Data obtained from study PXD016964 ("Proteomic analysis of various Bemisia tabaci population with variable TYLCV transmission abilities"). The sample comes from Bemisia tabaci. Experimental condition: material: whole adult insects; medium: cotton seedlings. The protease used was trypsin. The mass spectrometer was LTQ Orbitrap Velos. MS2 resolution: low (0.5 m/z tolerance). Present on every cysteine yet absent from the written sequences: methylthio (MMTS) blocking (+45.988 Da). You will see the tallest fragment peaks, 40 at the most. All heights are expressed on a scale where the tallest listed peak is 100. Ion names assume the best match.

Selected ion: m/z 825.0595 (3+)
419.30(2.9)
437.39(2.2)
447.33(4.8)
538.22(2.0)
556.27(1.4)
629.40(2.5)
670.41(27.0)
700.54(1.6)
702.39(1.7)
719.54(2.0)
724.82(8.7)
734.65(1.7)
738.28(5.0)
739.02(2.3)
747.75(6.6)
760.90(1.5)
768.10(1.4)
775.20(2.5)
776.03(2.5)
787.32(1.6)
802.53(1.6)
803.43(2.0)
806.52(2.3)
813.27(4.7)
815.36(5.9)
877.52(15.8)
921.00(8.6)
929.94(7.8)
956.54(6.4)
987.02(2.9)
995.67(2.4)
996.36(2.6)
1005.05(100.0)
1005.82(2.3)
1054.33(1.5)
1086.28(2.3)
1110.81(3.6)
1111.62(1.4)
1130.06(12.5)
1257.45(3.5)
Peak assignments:
* 1257.45 = y(11)
* 629.40 = y(11)^2
* 877.52 = y(16)^2
* 921.00 = y(17)^2
* 956.54 = y(18)^2
* 1005.05 = y(19)^2
* 670.41 = y(19)^3
* 724.82 = y(20)^3
* 1130.06 = y(21)^2
* 447.33 = b(4)-H2O
Leading candidate: LTSYPASPQEAAPSLDEAHDFAR (prob. 90%)
Molecular formula: C108H161N29O38
Precursor error: +0.4 ppm
Cleavages seen: 7 of 22
Protein: Mucin-5AC (BEMITA_LOCUS9492, A0A9P0AGQ3)